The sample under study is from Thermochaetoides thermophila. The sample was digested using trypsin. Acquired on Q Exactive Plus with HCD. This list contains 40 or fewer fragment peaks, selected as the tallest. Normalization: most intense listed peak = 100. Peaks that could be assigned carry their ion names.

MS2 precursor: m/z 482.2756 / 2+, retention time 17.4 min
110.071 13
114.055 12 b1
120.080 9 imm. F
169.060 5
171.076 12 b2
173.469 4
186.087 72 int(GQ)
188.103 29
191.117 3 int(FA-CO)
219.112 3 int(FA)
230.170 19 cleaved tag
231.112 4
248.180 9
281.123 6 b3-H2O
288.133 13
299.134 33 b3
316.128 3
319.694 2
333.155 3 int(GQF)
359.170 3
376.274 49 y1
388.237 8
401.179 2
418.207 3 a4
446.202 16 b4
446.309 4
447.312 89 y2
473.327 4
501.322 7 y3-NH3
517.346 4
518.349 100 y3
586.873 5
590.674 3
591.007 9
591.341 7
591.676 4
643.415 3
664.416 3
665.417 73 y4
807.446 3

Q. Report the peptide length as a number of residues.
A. Peptide length = 7 residues.

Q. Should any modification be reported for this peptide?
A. Yes (acetylation on the N-terminus and a TMT 6/10/11-plex tag on K7).

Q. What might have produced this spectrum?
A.
1. [Acetyl]-AGQFAAK[TMT6plex] 99%

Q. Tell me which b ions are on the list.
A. b1, b2, b3 and b4.

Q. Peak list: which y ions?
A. y1, y2, y3 and y4.